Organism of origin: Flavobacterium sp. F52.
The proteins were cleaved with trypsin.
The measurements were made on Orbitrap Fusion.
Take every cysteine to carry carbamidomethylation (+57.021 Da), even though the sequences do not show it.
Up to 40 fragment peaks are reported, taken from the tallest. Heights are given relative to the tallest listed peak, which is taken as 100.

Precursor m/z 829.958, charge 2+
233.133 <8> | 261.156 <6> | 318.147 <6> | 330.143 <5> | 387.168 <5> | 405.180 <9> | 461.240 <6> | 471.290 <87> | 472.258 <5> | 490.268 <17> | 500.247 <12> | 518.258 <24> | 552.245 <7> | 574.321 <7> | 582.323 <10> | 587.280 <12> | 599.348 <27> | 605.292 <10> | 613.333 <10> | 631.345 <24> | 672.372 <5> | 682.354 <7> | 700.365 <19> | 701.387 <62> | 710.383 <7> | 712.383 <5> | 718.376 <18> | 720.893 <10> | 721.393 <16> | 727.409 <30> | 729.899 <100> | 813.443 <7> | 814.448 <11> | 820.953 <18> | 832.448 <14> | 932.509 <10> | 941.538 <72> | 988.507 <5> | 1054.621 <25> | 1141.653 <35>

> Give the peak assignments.
y3 +GGK = 261.156, y5 +PL = 471.290, y6 +Q = 599.348, y7 +Q = 727.409, y9 +IT = 941.538, y10 +L = 1054.621, y11 +S = 1141.653, y13++ +PY = 701.387, y14++ +G = 729.899, b5 = 518.258, b6 +S = 605.292, b7 +L = 718.376, b9 +IT = 932.509, y6-NH3 = 582.323, y7-NH3 = 710.383, y14-H2O++ = 720.893, y14-NH3++ = 721.393, b5-H2O = 500.247, b6-H2O = 587.280, b7-H2O = 700.365, b8-H2O = 813.443, prec-H2O++ = 820.953, int(PYSL) = 461.240, int(PYSLI) = 574.321

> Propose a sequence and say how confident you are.
SIGPYSLITQQPLGGK (firm)

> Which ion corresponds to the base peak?
The peak at m/z 729.899 comes from y14++, that is, the last 14 residues (GPYSLITQQPLGGK), charge 2+.

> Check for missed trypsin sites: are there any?
Missed sites: 0.

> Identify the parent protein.
DNA-directed RNA polymerase subunit beta (rpoB, A0AA94JQF3, Flavobacterium columnare), residues 1176 to 1191 (not unique: other genes encoding it, 1).

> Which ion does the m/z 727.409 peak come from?
Peak at m/z 727.409, assigned y7: the last 7 residues (QQPLGGK), charge 1+.